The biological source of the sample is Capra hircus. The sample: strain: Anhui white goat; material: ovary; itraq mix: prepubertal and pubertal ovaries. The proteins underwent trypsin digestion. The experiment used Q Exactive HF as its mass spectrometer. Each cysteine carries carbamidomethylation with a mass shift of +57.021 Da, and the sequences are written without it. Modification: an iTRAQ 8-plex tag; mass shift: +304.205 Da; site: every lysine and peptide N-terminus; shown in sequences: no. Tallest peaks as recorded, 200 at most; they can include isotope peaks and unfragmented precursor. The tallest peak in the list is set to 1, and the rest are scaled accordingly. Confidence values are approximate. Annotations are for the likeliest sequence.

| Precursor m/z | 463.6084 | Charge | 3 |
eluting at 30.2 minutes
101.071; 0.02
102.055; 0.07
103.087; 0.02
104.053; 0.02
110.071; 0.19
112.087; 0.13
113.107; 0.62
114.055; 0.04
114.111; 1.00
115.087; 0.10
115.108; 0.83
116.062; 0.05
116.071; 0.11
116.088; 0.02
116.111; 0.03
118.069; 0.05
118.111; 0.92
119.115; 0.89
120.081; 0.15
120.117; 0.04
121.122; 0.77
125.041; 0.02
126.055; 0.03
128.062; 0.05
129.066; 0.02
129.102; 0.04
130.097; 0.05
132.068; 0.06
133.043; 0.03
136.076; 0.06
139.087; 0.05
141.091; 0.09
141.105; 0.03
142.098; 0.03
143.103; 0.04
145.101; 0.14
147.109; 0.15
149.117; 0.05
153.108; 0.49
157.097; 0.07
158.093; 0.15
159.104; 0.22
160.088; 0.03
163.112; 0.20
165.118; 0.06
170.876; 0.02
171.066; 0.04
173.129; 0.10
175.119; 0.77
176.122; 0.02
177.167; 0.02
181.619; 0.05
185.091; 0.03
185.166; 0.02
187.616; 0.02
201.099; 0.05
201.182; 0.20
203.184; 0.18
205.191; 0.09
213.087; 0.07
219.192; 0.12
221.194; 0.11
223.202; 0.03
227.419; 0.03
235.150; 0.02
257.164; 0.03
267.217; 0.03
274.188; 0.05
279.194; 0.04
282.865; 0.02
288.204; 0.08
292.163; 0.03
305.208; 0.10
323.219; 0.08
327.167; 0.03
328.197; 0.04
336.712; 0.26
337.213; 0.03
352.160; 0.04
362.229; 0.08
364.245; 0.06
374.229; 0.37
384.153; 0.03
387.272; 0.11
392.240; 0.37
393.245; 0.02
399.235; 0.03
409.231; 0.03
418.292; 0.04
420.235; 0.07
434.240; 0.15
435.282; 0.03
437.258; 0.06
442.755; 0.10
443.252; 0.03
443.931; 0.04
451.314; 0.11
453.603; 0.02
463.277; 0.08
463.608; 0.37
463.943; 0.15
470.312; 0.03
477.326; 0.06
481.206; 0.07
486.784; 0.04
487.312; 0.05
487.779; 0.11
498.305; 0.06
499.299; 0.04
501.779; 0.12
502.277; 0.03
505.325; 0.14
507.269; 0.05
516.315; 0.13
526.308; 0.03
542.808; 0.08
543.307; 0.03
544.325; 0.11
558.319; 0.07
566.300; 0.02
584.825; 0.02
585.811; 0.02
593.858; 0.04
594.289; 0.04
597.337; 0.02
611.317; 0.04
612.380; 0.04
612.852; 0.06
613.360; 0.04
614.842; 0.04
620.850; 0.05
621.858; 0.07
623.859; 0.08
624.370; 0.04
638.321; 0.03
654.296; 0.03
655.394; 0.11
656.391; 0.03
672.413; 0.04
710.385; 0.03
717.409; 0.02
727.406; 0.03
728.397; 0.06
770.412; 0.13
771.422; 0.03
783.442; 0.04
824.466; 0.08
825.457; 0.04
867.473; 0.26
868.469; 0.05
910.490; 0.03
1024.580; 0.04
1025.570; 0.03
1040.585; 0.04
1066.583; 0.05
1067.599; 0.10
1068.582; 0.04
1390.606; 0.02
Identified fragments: 175.12 y1, 274.19 y2, 387.27 y3, 516.32 y4, 672.41 y5, 336.71 y5++, 442.76 y7++, 499.30 y8++, 392.24 b1, 505.33 b2, 717.41 b4, 437.26 b5++, 501.78 b6++, 558.32 b7++, 158.09 y1-NH3, 257.16 y2-NH3, 498.31 y4-H2O, 655.39 y5-NH3, 328.20 y5-NH3++, 770.41 y6-NH3, 867.47 y7-NH3, 434.24 y7-NH3++, 487.31 b2-H2O, 364.25 a1, 477.33 a2, 463.61 p+++, 399.24 internal REL, 611.32 internal PDREL, 710.39 internal PDRELV, 102.06 imm E, 112.09 imm R-NH3, 113.11 reporter ion, 114.11 reporter ion, 115.11 reporter ion, 116.11 reporter ion, 118.11 reporter ion, 119.12 reporter ion, 120.12 reporter ion, 121.12 reporter ion, 176.12 y1 isotope, 337.21 y5++ isotope, 393.25 b1 isotope, 463.94 p+++ isotope, 502.28 b6++ isotope, 771.42 y6-NH3 isotope, 868.47 y7-NH3 isotope
Best hit: SLPDRELVR - confident
PTMs: only the fixed ones
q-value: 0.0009
Precursor neutral mass: 1387.803 Da
Residues the ladder does not order: P3-D4